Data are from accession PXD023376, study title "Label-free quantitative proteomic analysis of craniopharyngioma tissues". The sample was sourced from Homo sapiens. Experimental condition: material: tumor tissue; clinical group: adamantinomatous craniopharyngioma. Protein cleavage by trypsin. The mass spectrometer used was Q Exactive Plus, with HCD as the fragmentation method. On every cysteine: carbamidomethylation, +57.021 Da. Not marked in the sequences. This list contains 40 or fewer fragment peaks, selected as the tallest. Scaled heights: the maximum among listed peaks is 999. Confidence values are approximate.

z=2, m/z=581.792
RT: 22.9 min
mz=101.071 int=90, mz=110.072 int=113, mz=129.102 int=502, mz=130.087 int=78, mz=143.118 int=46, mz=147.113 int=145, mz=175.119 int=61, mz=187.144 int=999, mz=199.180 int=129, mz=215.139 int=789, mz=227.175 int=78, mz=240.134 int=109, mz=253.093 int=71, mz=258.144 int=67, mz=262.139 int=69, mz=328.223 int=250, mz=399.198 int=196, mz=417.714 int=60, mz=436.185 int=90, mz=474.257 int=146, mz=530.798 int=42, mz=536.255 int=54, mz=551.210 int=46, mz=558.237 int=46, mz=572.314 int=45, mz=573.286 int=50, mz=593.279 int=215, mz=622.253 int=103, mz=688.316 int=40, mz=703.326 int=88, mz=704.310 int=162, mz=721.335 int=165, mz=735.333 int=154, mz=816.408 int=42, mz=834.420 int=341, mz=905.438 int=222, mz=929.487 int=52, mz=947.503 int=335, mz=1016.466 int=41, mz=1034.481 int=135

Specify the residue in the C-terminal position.
K, lysine.

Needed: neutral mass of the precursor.
Subtract 1.00728 from the m/z and multiply the result by 2: 1161.569 Da.

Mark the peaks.
147.113 [y1], 436.185 [y3], 551.210 [y4], 622.253 [y5], 735.333 [y6], 905.438 [y8], 1034.481 [y9], 258.144 [b2], 1016.466 [b9], 129.102 [y1-H2O], 130.087 [y1-NH3], 240.134 [b2-H2O]

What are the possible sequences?
KEGILADCEK
Confidence: 99%
Likely co-fragmented peptide: TLLLQGHHDK (2+), giving 215.139 [b2], 262.139 [y2], 328.223 [b3], 399.198 [y3], 536.255 [y4], 593.279 [y5], 721.335 [y6], 834.420 [y7], 947.503 [y8]